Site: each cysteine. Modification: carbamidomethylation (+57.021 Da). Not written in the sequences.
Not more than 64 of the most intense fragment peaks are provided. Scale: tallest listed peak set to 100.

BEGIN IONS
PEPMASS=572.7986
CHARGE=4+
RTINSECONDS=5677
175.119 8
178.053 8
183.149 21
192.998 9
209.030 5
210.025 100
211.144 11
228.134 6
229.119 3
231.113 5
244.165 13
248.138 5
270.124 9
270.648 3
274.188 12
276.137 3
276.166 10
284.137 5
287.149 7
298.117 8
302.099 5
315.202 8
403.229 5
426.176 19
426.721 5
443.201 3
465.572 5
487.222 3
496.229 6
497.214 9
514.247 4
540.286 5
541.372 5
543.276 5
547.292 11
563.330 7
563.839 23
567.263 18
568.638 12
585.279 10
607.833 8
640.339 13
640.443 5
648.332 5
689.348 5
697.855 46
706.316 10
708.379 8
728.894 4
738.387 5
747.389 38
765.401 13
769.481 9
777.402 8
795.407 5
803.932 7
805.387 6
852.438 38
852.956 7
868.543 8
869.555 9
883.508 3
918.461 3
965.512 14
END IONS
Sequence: QWQAAPIVN[Deamidated]GEKLSGPAHEVR (high)
Mods: deamidation on N9
Elemental formula: C101H158N30O31
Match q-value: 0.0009
From protein: Bifunctional protein PutA (putA, Q9I5F6)
Protein positions: 566-586
Measured neutral mass: 2287.165 Da
Stretches of unproven order: Q1-Q3, G10-K12, P16-A17
Peak assignments: 697.855 [y13^2+], 747.389 [y14^2+], 852.438 [y8], 183.149 [int PI-CO], 426.176 [b3-NH3], 567.263 [b5-H2O], 965.512 [y9], 640.339 [y12^2+], 765.401 [y7], 274.188 [y2], 568.638 [y16^3+], 211.144 [int PI], 585.279 [b5], 497.214 [b4-NH3], 298.117 [b2-NH3], 708.379 [y6], 175.119 [y1], 777.402 [b7-H2O], 287.149 [a2], 803.932 [y15^2+], 496.229 [b4-H2O], 738.387 [y14-H2O^2+], 540.286 [y4], 795.407 [b7], 465.572 [y13^3+], 426.721 [y8^2+], 689.348 [y13-NH3^2+], 302.099 [int N[Deamidated]GE], 403.229 [y3], 514.247 [b4], 229.119 [int EV], 270.648 [y4^2+], 443.201 [b3]

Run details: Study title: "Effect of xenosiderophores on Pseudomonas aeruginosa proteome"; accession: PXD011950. The material is from Pseudomonas aeruginosa PAO1. The sample: strain: PAO1; material: cell lysate; medium: iron-starvation medium. The peptides result from digestion with trypsin. MS instrument: Q Exactive.